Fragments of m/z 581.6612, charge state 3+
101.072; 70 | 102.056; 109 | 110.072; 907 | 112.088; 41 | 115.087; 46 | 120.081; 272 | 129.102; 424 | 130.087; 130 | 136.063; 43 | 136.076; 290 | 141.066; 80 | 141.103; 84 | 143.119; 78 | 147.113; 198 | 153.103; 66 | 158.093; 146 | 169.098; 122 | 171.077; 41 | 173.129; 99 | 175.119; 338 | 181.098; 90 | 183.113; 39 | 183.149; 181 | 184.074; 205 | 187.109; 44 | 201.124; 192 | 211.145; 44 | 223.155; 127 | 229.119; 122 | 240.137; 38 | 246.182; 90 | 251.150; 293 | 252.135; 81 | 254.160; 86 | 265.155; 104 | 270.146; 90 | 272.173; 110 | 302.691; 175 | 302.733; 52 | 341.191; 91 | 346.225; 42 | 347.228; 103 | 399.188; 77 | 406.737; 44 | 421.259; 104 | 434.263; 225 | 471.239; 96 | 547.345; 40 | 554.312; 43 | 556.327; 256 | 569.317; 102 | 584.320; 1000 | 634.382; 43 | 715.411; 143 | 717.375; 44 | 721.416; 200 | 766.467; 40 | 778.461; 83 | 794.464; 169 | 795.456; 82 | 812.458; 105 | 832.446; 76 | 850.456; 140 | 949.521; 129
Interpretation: HLLGYPIVESSISTVK
Certainty: 0.99
Alternative assignments: nothing close
Modifications: none
Precursor error: +0.2 ppm
Explained intensity: 64%
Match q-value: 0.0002
Observed mass: 1741.962 Da
Residues the ladder does not order: H1-L2, L3-G4
Assigned peaks: y1 = 147.113 | y2 = 246.182 | y3 = 347.228 | y4 = 434.263 | y5 = 547.345 | y6 = 634.382 | y7 = 721.416 | y8 = 850.456 | y9 = 949.521 | b2 = 251.150 | b4 = 421.259 | b5 = 584.320 | b6^2+ = 341.191 | b7 = 794.464 | y1-H2O = 129.102 | y1-NH3 = 130.087 | y8-H2O = 832.446 | b3-H2O = 346.225 | a2 = 223.155 | a5 = 556.327 | a7 = 766.467 | int(SI-CO) = 173.129 | int(SI-H2O) = 183.113 | int(PI-CO) = 183.149 | int(SI) = 201.124 | int(PI) = 211.145 | int(VE) = 229.119 | immonium E = 102.056 | immonium H = 110.072 | immonium Y = 136.076

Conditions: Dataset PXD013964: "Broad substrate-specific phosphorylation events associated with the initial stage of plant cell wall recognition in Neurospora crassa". Sample organism: Neurospora crassa. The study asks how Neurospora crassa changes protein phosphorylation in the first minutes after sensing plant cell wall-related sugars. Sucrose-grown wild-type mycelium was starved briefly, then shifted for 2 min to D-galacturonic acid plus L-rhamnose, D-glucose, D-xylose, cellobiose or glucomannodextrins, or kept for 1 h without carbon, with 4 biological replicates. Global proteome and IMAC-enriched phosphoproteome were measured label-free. The sample: strain: FGSC 2489; genotype: wild type; medium: Vogel's salts, pre-grown on 2% sucrose; treatment: glucomannodextrins; dose: 2 mM; time: 2 minute; extract: IMAC phosphopeptide enrichment. Enzyme used for proteolysis: trypsin. The peptides were measured on Q Exactive.